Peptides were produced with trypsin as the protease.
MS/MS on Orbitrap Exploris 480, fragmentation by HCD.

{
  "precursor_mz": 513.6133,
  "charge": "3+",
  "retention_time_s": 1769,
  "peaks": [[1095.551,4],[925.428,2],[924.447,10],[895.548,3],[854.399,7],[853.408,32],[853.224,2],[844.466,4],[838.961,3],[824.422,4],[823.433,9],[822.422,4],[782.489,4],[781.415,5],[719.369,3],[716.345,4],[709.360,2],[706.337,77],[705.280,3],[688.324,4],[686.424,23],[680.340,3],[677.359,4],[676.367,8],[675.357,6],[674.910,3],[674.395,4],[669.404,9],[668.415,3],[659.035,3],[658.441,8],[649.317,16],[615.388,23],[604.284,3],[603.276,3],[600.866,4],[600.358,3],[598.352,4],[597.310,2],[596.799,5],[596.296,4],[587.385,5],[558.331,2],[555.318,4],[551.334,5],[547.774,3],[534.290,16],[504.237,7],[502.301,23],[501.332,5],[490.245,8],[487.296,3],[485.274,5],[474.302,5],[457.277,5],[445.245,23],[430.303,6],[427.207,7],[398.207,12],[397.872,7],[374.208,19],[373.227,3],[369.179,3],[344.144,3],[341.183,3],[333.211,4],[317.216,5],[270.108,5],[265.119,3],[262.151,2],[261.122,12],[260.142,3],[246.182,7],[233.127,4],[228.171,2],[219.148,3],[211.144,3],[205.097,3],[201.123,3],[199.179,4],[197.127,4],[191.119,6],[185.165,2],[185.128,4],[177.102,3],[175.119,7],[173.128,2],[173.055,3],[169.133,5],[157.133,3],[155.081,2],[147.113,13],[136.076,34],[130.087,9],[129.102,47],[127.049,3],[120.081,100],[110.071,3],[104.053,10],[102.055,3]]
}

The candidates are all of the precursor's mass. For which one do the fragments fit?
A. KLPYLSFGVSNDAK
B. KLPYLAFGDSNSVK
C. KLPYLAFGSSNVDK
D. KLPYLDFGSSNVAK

B

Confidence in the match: 99%
Peaks accounted for: y1 147.113, y2 246.182, y3 333.211, y5 534.290, y6 649.317, y7 706.337, y8 853.408, y8(2+) 427.207, y9 924.447, b4 502.301, b5 615.388, b6 686.424, y1-H2O 129.102, y1-NH3 130.087, y2-H2O 228.171, y7-H2O 688.324, b4-NH3 485.274, b6-H2O 668.415, b6-NH3 669.404, int LA-CO 157.133, int GD 173.055, int FG-CO 177.102, int LA 185.128, int FG 205.097, int LP 211.144, int PY-CO 233.127, int PY 261.122, int LPY 374.208, int PYLA 445.245, int LPYL 487.296, immonium F 120.081, immonium Y 136.076